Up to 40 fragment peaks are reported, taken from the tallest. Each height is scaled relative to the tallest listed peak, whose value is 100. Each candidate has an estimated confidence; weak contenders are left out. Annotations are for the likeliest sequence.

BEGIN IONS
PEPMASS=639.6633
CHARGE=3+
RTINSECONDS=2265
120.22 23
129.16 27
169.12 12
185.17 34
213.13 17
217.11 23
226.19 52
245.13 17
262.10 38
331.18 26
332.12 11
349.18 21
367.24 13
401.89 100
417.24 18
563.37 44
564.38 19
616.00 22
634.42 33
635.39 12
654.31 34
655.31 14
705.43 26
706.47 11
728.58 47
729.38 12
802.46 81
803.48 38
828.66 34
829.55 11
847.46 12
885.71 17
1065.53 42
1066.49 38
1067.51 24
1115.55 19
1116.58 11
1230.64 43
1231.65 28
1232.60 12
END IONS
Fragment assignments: 367.24 y3 +GYK | 563.37 y5 +PV | 634.42 y6 +A | 705.43 y7 +A | 802.46 y8 +P | 401.89 y8^2+ | 1230.64 y12 | 616.00 y12^2+ | 728.58 y14^2+ +PK | 828.66 y16^2+ +SL | 885.71 y17^2+ +N | 262.10 b2 +FN | 349.18 b3 +S | 1115.55 b10 | 129.16 y1-H2O | 245.13 b2-NH3 | 331.18 b3-H2O | 564.38 y5 13C | 635.39 y6 13C | 706.47 y7 13C | 803.48 y8 13C | 1116.58 b10 13C | 1231.65 y12 13C
Best hit: FNSLPKPDSEPAAPVGYK
Confidence: confident, 99%
Modifications: none; Elemental formula: C88H133N21O27; Theoretical neutral mass: 1915.9680 Da; Precursor mass error: +0.0 ppm; Bond coverage: 10 of 17; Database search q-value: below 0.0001; Protein: Pleckstrin homology domain-containing family G member 3 (Plekhg3, Q4VAC9); Position in protein: 878-895; Measured neutral mass: 1915.968 Da; Order not shown by the fragments: P5-K6, P7-E10, P14-V15, G16-K18

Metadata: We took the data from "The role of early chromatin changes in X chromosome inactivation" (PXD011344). The sample material stems from Mus musculus. Sample conditions: strain: TX1072 female embryonic stem cell line or derived clone; material: embryonic stem cell nuclear extract; extract: anti-FLAG immunoprecipitation, on-bead digest. The enzyme used for digestion was trypsin. Which instrument and fragmentation? Orbitrap Fusion and HCD. Fragments were measured at unit resolution, so match them within 0.5 m/z.